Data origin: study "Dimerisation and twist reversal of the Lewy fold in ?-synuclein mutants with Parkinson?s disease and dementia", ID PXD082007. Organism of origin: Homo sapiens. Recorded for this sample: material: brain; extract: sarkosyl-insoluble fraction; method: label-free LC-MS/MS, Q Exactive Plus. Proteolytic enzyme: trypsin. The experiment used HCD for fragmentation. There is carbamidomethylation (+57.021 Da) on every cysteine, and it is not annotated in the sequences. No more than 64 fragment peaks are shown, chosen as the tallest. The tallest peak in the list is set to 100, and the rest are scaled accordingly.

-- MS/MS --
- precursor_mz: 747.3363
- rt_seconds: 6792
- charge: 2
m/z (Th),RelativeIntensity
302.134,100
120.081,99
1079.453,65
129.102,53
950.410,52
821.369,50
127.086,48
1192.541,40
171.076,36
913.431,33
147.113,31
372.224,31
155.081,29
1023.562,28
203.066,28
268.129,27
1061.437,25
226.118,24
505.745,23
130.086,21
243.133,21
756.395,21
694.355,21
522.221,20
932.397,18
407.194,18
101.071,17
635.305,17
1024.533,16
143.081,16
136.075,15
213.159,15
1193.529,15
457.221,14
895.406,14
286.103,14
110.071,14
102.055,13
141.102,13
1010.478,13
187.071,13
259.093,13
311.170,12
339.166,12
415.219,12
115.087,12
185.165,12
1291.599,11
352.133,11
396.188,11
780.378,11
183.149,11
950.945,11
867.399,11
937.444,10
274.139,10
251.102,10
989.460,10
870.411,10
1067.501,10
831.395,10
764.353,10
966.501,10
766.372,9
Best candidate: SDVLEEGELDMEK (firm, 99%)
Mods: none; Calculated monoisotopic mass: 1492.6603 Da; Share of listed intensity explained: 42%; Source protein: Anillin (ANLN, Q9NQW6); Species: Homo sapiens; Peptide ends: one end was not made by the enzyme
Annotated peaks: 102.055 (imm E) | 129.102 (y1-H2O) | 130.086 (y1-NH3) | 147.113 (y1) | 203.066 (b2) | 274.139 (a3) | 302.134 (b3) | 407.194 (y3) | 415.219 (b4) | 522.221 (y4) | 635.305 (y5) | 764.353 (y6) | 821.369 (y7) | 932.397 (y8-H2O) | 950.410 (y8) | 1061.437 (y9-H2O) | 1079.453 (y9) | 1192.541 (y10) | 1291.599 (y11)